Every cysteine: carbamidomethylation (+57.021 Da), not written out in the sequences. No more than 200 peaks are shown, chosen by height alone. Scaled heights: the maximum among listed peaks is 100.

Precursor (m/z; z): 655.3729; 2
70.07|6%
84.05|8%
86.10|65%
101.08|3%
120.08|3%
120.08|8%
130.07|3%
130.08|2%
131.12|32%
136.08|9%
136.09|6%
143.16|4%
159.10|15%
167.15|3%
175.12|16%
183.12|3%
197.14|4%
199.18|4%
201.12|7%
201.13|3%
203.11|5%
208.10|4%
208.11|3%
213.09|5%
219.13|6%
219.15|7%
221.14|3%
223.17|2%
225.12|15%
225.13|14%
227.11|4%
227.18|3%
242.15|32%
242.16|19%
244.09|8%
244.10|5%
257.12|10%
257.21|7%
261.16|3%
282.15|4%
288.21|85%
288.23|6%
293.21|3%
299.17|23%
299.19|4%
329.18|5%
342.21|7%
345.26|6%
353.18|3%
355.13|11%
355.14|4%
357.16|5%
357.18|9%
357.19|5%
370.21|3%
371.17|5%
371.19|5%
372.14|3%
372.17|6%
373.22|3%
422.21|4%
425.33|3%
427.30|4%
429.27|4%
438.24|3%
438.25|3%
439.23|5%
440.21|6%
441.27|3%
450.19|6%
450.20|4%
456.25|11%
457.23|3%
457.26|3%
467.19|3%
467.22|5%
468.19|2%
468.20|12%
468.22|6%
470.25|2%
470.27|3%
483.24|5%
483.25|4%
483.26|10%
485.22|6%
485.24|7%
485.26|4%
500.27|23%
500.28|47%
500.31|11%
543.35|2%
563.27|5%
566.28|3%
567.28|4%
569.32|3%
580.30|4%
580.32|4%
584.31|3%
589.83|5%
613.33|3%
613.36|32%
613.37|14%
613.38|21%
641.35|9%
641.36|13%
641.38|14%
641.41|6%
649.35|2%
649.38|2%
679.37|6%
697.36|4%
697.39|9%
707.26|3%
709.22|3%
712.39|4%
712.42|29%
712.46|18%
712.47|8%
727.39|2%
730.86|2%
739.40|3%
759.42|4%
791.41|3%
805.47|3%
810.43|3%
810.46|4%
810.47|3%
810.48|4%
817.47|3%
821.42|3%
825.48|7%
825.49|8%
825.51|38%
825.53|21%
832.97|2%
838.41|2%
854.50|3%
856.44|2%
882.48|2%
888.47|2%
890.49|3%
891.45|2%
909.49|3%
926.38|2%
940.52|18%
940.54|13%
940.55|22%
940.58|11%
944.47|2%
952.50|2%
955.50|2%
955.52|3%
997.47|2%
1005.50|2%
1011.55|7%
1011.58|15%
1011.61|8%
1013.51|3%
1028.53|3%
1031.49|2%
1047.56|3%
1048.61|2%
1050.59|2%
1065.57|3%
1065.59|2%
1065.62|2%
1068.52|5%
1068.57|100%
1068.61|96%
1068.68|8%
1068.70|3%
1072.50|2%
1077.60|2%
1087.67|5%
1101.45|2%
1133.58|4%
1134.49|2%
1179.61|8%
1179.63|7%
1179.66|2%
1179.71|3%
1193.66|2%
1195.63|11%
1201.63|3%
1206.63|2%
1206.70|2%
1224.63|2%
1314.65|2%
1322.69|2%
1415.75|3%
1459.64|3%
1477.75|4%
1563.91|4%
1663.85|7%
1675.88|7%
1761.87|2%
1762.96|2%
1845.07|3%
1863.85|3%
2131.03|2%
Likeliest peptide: LQGADLVIPDLR (prob. 0.99)
Chemical formula: C58H100N16O18; Matched intensity: 36%; Cleavages seen: 7 of 11; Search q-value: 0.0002; Protein match: UDP-N-acetylglucosamine 1-carboxyvinyltransferase (murA, A0ABN8V2A8); Protein's organism: Streptomyces globisporus; Neutral mass: 1308.731 Da
Annotated peaks:
m/z 86.10: Imm-L/I
m/z 213.09: internal-PD
m/z 225.12: b2-NH3
m/z 242.15: b2
m/z 244.09: internal-GAD
m/z 257.12: internal-QGA
m/z 288.21: y2
m/z 299.17: b3
m/z 353.18: b4-NH3
m/z 357.18: internal-GADL
m/z 370.21: b4
m/z 441.27: internal-DLVI
m/z 467.22: b5-H2O
m/z 468.20: b5-NH3
m/z 483.26: y4-NH3
m/z 485.24: b5
m/z 500.28: y4
m/z 580.30: b6-H2O
m/z 589.83: y11-H2O²⁺
m/z 613.36: y5
m/z 679.37: b7-H2O
m/z 697.39: b7
m/z 810.48: b8
m/z 825.51: y7
m/z 890.49: b9-NH3
m/z 940.54: y8
m/z 1011.58: y9
m/z 1050.59: y10-H2O
m/z 1068.61: y10
m/z 1179.63: y11-NH3

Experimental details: Organism(s): Streptomyces globisporus. Recorded for this sample: material: mycelium; setting: rhizosphere isolate of wild medicinal plants; medium: ISP-4 broth; time: 3 days growth; extract: intracellular proteins, tryptic digest. Protein cleavage by trypsin. Measurements were performed with TripleTOF 5600 as the instrument.